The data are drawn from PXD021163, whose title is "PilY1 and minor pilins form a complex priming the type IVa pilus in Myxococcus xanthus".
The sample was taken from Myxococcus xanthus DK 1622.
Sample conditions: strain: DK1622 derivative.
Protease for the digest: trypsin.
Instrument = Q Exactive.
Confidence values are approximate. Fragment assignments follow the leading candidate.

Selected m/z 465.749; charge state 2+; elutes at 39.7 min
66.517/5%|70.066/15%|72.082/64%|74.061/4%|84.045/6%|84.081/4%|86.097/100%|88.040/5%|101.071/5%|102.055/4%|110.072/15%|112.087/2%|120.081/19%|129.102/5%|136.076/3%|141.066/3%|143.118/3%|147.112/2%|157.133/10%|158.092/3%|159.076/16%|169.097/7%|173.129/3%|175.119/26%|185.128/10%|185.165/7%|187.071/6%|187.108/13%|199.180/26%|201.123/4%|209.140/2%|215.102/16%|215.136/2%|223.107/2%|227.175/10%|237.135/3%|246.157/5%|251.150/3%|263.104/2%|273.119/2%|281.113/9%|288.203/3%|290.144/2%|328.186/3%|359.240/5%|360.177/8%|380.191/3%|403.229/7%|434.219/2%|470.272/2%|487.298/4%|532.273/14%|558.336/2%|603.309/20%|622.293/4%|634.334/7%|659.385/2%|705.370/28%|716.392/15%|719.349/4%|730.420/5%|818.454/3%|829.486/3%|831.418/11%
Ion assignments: 72.082 -> imm. V; 84.045 -> imm. E-H2O; 86.097 -> imm. L/I; 88.040 -> imm. D; 102.055 -> imm. E; 112.087 -> imm. R-NH3; 157.133 -> int LA-CO; 158.092 -> y1-NH3; 175.119 -> y1; 185.128 -> int LA; 187.108 -> a2; 215.102 -> b2; 273.119 -> y2-NH3; 290.144 -> y2; 328.186 -> b3; 403.229 -> y3; 532.273 -> y4; 603.309 -> y5; 716.392 -> y6; 831.418 -> y7
Leading candidate: VDLAEIDR
Estimated confidence: 99%
Close rivals: none
Species: Myxococcus xanthus; Neutral mass: 929.483 Da
Likely co-fragmented peptide: LLATVC[Carbamidomethyl]VR/2 at m/z 466.27, with 227.175 -> b2; 434.219 -> y3; 634.334 -> y5; 705.370 -> y6; 818.454 -> y7